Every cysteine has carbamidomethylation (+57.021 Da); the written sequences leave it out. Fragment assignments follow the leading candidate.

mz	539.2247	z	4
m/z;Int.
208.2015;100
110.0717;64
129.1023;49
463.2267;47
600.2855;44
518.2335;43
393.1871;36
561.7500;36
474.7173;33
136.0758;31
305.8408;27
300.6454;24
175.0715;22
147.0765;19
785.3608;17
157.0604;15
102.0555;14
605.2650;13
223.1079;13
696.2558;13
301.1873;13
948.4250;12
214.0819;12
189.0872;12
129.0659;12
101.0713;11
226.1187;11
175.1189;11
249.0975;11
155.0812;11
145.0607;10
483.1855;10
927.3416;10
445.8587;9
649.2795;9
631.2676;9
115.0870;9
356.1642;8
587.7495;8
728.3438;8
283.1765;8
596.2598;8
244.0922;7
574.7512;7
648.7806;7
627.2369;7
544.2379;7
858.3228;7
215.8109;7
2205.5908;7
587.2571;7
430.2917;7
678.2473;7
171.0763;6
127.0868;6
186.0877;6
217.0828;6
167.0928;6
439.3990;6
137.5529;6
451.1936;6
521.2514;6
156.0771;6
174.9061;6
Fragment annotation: y1 +R 175.1189, y5 463.2267, y6 +H 600.2855, y6 2+ 300.6454, y7 +Q 728.3438, y8 +G 785.3608, y8 2+ 393.1871, y9 +Y 948.4250, y9 2+ 474.7173, y10 2+ +S 518.2335, y11 2+ +S 561.7500, y12 2+ +S 605.2650, y13 2+ +S 648.7806, b2 +SE 217.0828, b4 +Q(+0.98)H 483.1855, b6 +GS 627.2369, b9 +SSG 858.3228, y7-NH3 2+ 356.1642, y12-H2O 2+ 596.2598, b7-H2O 696.2558, b10-H2O 927.3416, a2 189.0872, internal GS 145.0607, internal SS-CO 147.0765, internal SS-H2O 157.0604, internal SS 175.0715, internal GQ 186.0877, Imm-Q 101.0713, Imm-E 102.0555, Imm-H 110.0717, Imm-Y 136.0758, y13 2+ isotope 649.2795
Peptide call: SEQ(+0.98)HGSSSGSSSSYGQHGSGSR
Estimated confidence: 95%
Modified residues: deamidation on Q3
Theoretical neutral mass: 2152.8642 Da
Bonds covered: 13 of 21
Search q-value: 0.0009
Protein match: Hornerin (HRNR, Q86YZ3)
Residues: 970-991
Organism: Homo sapiens
Measured neutral mass: 2152.870 Da

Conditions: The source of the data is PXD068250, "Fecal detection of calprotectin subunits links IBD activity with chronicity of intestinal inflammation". Sample species: Homo sapiens. Digestion enzyme: trypsin. Instrument used: Orbitrap Eclipse. Fragmentation used: HCD.